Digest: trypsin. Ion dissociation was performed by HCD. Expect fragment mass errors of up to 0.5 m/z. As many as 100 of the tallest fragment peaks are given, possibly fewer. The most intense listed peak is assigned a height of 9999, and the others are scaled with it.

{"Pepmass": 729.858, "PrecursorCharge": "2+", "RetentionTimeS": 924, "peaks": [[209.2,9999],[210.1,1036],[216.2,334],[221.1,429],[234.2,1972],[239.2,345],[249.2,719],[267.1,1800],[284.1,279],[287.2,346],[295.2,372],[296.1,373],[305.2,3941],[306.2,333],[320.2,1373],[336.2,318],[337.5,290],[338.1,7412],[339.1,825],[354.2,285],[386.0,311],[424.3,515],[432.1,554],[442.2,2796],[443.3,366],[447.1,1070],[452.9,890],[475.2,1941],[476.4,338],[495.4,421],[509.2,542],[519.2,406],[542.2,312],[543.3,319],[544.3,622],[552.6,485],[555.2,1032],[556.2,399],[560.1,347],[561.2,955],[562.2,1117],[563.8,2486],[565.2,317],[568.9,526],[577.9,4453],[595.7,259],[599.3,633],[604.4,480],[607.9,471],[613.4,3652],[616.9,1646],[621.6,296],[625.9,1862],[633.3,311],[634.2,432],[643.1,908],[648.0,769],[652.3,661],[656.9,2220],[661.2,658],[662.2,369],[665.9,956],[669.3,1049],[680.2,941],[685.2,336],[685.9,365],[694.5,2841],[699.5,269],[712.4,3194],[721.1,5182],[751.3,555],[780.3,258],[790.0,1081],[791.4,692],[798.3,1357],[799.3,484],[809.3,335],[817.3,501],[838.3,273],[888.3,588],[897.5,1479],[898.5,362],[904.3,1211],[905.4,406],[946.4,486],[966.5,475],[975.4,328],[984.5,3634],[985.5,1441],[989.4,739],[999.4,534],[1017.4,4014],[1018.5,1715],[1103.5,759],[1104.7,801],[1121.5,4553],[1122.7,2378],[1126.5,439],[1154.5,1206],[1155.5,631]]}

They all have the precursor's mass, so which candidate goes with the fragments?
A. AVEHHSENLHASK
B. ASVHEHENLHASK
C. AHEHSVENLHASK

C, that is, AHEHSVENLHASK. b and y ions matched: 18 for A, 17 for B and 26 for C.

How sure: 99%
Marked peaks: 209.2 b2, 234.2 y2, 287.2 y3-H2O, 305.2 y3, 320.2 b3-H2O, 338.1 b3, 424.3 y4-H2O, 442.2 y4, 443.3 y4+i, 447.1 a4, 452.9 b8²⁺, 475.2 b4, 476.4 b4+i, 555.2 y5, 556.2 y5+i, 561.2 y10²⁺, 562.2 b5, 577.9 b10²⁺, 613.4 b11²⁺, 616.9 y11-H2O²⁺, 625.9 y11²⁺, 633.3 a6, 652.3 y6-NH3, 656.9 b12²⁺, 661.2 b6, 662.2 b6+i, 669.3 y6, 694.5 y12²⁺, 721.1 precursor-H2O²⁺, 780.3 y7-H2O, 798.3 y7, 799.3 y7+i, 897.5 y8, 898.5 y8+i, 904.3 b8, 905.4 b8+i, 966.5 y9-H2O, 984.5 y9, 985.5 y9+i, 989.4 a9, 999.4 b9-H2O, 1017.4 b9, 1018.5 b9+i, 1103.5 y10-H2O, 1121.5 y10, 1122.7 y10+i, 1126.5 a10, 1154.5 b10, 1155.5 b10+i